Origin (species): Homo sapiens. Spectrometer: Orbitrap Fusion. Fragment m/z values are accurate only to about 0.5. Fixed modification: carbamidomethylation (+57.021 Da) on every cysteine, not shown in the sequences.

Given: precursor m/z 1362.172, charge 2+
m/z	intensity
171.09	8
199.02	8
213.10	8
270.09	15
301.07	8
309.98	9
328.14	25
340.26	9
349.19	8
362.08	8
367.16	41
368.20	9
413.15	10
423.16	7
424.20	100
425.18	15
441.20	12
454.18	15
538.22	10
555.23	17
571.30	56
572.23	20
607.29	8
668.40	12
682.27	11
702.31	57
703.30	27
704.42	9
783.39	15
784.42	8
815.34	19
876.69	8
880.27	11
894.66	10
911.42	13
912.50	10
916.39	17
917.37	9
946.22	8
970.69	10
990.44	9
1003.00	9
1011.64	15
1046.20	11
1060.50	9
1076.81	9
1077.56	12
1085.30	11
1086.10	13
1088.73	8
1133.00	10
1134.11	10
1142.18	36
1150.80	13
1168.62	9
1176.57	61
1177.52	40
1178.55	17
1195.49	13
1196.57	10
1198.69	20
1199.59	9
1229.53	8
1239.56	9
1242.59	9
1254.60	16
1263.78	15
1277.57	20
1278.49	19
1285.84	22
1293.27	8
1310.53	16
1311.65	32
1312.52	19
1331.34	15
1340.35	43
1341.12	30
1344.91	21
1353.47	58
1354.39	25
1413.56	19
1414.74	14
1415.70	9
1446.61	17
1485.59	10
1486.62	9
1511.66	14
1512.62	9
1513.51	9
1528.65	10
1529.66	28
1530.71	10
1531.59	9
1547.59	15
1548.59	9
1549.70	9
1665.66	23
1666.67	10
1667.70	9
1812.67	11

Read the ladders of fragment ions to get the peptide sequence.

The 2+ precursor at m/z 1362.172 corresponds to a neutral mass of 2722.329 Da.

y ladder, read from the C-terminal end, beginning with water plus a proton (19.018):
y2 270.09: +251.07 = tentatively H + N, order unknown
y3 367.16: +97.07 = P
y4 424.20: +57.04 = G
y5 571.30: +147.10 = F
y6 702.31: +131.01 = M
y7 815.34: +113.03 = L/I
y8 916.39: +101.05 = T
y10 1176.57: +260.18 = tentatively E + M, or F + L/I, or L/I + M(+15.99), or P + Y, order unknown
y11 1277.57: +101.00 = T
y13 1528.65: +251.08 = tentatively H + N, order unknown
y14 1665.66: +137.01 = H
MH+ - last y ion: 1057.68 = residues not identified by this step

The b ladder begins at 1.007 (a proton) and is read from the N-terminus:
b2 199.02: +198.01 = tentatively P + T, or V + V, order unknown
b3 328.14: +129.12 = E
b4 441.20: +113.06 = L/I
b5 555.23: +114.03 = N
b6 668.40: +113.17 = L/I
b7 783.39: +114.99 = D
b8 911.42: +128.03 = K/Q
b10 1195.49: +284.07 = tentatively F + H, or H + M(+15.99), or K/Q + R, order unknown
b11 1310.53: +115.04 = D
b 1446.61: +136.08 = residues not identified by this step
b 1547.59: +100.98 = T

b 911.42 plus y 1665.66 differs from the neutral mass plus two protons by 147.26 = F

What the steps support is (198.01 Da)ELNLD(K/Q)FHD(136.08 Da)T(260.18 Da)TLMFGP(251.07 Da); they leave the rest open. I and L are not distinguished.

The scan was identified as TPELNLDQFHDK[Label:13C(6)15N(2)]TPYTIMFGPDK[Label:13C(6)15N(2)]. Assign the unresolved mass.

- TP: calculated 198.100, observed 198.01
- K[Label:13C(6)15N(2)]: calculated 136.109, observed 136.08
- PY: calculated 260.116, observed 260.18
- DK[Label:13C(6)15N(2)]: calculated 251.136, observed 251.07
Calculated mass 2722.328 Da; observed 2722.329 Da.

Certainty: firm, 99%
Peak annotations: 171.09 [a2+]; 199.02 [b2+]; 270.09 [y2+]; 328.14 [b3+]; 349.19 [y3-H2O+]; 367.16 [y3+]; 368.20 [y3+ M+1]; 413.15 [a4+]; 423.16 [b4-H2O+]; 424.20 [y4+]; 425.18 [y4+ M+1]; 441.20 [b4+]; 538.22 [b5-NH3+]; 555.23 [b5+]; 571.30 [y5+]; 572.23 [y5+ M+1]; 668.40 [b6+]; 702.31 [y6+]; 703.30 [y6+ M+1]; 783.39 [b7+]; 784.42 [b7+ M+1]; 815.34 [y7+]; 911.42 [b8+]; 916.39 [y8+]; 917.37 [y8+ M+1]; 1011.64 [b17++]; 1085.30 [y18++]; 1142.18 [y19++]; 1176.57 [y10+]; 1177.52 [y10+ M+1]; 1195.49 [b10+]; 1196.57 [b10+ M+1]; 1198.69 [y20++]; 1277.57 [y11+]; 1278.49 [y11+ M+1]; 1310.53 [b11+]; 1311.65 [y22++]; 1353.47 [precursor-H2O++]; 1446.61 [b12+]; 1528.65 [y13+]; 1529.66 [b13-H2O+]; 1547.59 [b13+]; 1548.59 [b13+ M+1]; 1665.66 [y14+]; 1666.67 [y14+ M+1]